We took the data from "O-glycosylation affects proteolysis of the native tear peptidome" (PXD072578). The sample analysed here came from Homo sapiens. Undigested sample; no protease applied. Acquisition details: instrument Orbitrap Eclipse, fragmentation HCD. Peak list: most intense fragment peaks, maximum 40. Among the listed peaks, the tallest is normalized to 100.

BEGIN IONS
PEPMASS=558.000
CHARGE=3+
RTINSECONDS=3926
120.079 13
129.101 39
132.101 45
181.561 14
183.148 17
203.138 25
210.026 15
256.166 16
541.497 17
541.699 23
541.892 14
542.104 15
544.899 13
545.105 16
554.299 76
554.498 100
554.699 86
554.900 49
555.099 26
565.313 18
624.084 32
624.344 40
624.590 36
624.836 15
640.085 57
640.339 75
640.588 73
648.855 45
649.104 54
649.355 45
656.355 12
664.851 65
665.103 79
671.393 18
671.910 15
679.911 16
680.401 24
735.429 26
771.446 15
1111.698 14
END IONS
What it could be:
1. KSIVEKSILLTEQAL - 0.90
Backbone bonds with an ion: 4 of 14 | From protein: Extracellular glycoprotein lacritin (LACRT, Q9GZZ8) | Residues: 85-99 | Organism: Homo sapiens
Peak annotations:
132.10	y1
203.14	y2
1111.70	b10
671.39	b12^2+
735.43	b13^2+
656.36	y6-H2O